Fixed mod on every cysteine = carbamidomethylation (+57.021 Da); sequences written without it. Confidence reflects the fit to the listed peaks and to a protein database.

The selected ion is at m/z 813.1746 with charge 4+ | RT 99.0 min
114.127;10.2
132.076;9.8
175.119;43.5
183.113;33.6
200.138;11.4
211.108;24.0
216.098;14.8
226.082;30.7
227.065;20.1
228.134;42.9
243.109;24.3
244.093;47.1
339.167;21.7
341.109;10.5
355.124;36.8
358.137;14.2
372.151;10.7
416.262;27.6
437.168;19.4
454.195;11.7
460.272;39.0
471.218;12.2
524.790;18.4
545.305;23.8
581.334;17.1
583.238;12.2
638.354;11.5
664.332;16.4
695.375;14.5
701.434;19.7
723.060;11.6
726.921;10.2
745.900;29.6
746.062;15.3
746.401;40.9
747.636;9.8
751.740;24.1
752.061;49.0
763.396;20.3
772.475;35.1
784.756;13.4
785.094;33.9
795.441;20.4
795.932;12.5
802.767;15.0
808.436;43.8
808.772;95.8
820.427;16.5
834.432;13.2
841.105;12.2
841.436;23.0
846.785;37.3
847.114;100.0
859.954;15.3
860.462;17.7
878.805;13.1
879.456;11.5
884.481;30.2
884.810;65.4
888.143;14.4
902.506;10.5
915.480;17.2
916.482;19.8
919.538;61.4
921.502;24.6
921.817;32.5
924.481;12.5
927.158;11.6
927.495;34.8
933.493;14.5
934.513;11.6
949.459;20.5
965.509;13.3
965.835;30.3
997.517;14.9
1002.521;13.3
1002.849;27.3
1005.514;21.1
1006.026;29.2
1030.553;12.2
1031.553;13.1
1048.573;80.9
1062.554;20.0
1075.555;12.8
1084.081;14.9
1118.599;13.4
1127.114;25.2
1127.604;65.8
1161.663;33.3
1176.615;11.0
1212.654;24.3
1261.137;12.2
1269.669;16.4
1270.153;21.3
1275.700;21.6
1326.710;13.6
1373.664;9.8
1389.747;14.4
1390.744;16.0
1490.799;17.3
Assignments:
  175.119 y1 +R
  416.262 y3 +LQ
  545.305 y4 +E
  701.434 y5 +K(me2)
  772.475 y6 +A
  919.538 y7 +F
  460.272 y7^2
  1048.573 y8 +E
  524.790 y8^2
  1161.663 y9 +L
  581.334 y9^2
  1275.700 y10 +N
  638.354 y10^2
  1389.747 y11 +N
  695.375 y11^2
  1490.799 y12 +T
  745.900 y12^2
  795.441 y13^2 +V
  859.954 y14^2 +E
  1005.514 y16^2 +YQ
  1127.114 y18^2 +SK(me2)
  751.740 y18^3
  1176.615 y19^2 +V
  784.756 y19^3
  808.436 y20^3 +A
  1269.669 y21^2 +D
  846.785 y21^3
  884.481 y22^3 +L
  927.158 y23^3 +Q
  965.509 y24^3 +D
  228.134 b2 +LN
  471.218 b4 +QD
  902.506 y7-NH3
  1030.553 y8-H2O
  1031.553 y8-NH3
  915.480 y15-NH3^2
  1118.599 y18-NH3^2
  1261.137 y21-NH3^2
  211.108 b2-NH3
  339.167 b3-NH3
  454.195 b4-NH3
  200.138 a2
  216.098 TN internal
  243.109 NQ internal
  244.093 QD internal
  358.137 NQD internal
  372.151 QDQ internal
  746.401 y12^2+i
  785.094 y19^3+i
  808.772 y20^3+i
  847.114 y21^3+i
  860.462 y14^2+i
  884.810 y22^3+i
  927.495 y23^3+i
  965.835 y24^3+i
  1390.744 y11+i
Candidates:
  LNQDQLDAVSK(me2)YQEVTNNLEFAK(me2)ELQR (probable, 85%)
  none of these (unlikely, 15%)
Modifications: dimethylation on K11 and dimethylation on K23; Explained intensity: 64%; Backbone bonds with an ion: 22 of 26; Protein match: Caprin-1 (Caprin1, Q60865); Position in protein: 86-112; Protein's organism: Mus musculus; Neutral mass: 3248.669 Da

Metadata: Origin (species): Mus musculus. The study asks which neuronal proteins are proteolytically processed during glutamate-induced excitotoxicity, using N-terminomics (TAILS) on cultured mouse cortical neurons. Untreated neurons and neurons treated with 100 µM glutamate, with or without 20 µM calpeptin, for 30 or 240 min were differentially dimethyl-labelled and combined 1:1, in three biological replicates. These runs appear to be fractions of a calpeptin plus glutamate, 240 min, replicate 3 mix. Recorded for this sample: strain: C57BL/6; material: primary cortical neurons (embryonic, 7 days in vitro); medium: neurobasal medium with B27; extract: N-terminal peptide enrichment (TAILS); fraction: fraction 2. Proteolysis was carried out with trypsin. Acquired on LTQ Orbitrap with HCD.